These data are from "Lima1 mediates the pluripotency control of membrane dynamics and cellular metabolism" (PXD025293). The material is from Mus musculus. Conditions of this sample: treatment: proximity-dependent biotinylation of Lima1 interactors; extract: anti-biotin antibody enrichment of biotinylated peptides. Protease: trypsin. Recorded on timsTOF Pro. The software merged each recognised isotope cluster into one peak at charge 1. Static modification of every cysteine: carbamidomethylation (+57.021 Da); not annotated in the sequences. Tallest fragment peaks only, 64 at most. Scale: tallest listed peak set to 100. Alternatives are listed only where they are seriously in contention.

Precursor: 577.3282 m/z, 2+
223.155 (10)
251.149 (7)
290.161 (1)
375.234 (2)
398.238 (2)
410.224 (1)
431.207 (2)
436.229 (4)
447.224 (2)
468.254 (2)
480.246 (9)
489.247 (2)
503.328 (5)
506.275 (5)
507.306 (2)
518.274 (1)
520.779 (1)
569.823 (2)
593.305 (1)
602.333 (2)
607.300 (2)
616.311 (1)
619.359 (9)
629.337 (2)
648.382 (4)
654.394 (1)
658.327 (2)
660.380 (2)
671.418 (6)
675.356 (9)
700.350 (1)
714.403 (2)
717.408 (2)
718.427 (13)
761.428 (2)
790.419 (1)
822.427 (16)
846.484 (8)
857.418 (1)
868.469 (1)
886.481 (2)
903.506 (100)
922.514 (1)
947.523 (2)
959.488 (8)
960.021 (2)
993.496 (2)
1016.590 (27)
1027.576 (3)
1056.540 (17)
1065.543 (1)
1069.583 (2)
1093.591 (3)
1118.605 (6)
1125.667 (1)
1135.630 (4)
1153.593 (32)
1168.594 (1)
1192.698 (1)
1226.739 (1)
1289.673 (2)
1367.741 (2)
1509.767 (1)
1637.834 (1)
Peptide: HIGQVIMSIR, probability 99%
Formula: C50H88N16O13S
Calculated monoisotopic mass: 1152.6437 Da
Error: -1.6 ppm
Explained intensity: 53%
Bonds covered: 7 of 9
Neutral mass: 1152.642 Da
Peptide ends: one end was not made by the enzyme
Fragment matches:
375.23 y3
506.28 y4
619.36 y5
718.43 y6
846.48 y7
903.51 y8
1016.59 y9
251.15 b2
436.23 b4
648.38 b6
489.25 y4-NH3
602.33 y5-NH3
886.48 y8-NH3
290.16 b3-H2O
518.27 b5-NH3
223.16 a2
398.24 int. IGQV